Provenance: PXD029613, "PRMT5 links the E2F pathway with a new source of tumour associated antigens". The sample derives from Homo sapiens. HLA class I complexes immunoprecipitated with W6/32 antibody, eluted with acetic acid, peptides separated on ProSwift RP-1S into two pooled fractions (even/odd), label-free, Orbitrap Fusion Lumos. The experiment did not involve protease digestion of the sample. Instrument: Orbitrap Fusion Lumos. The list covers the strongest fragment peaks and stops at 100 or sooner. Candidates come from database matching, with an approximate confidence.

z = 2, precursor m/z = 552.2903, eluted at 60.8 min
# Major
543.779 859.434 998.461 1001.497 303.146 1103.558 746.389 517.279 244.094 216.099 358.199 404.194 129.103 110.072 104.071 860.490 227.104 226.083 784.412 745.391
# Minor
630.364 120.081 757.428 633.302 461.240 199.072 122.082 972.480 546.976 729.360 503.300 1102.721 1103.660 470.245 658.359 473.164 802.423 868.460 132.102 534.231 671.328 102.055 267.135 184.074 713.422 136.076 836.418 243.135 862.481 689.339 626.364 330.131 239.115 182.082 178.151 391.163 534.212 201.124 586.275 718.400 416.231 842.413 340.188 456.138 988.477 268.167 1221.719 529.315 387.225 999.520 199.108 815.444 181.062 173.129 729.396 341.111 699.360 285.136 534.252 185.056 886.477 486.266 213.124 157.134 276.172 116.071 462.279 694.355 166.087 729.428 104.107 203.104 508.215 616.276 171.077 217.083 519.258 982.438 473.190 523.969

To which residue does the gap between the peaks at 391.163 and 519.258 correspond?
That is a gap of 128.095, so it matches lysine (K) (residue mass 128.095).

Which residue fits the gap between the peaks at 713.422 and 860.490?
A gap of 147.068 fits phenylalanine (F), residue mass 147.068.

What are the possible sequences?
NEFKNIPEI (99%)

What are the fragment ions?
p-NH3 2+: 543.779
b(6): 746.389
b(2): 244.094
a(2): 216.099
y(3): 358.199
y(7): 860.490
b(2)-H2O: 226.083
immonium F: 120.081
b(5): 633.302
b(8): 972.480
b(6)-NH3: 729.360
int FKNI: 503.300
y(1): 132.102
immonium E: 102.055
y(6): 713.422
y(2)-H2O: 243.135
b(3): 391.163
y(3)-H2O: 340.188
y(8)-H2O 2+: 486.266
b(5)-NH3: 616.276
b(4): 519.258
Probable co-eluting peptide: NENDIITHF (2+), giving y(1) 166.087, y(2) 303.146, y(3) 404.194, b(4) 473.164, y(4) 517.279, y(5) 630.364, y(6) 745.391, y(7) 859.434, y(8) 988.477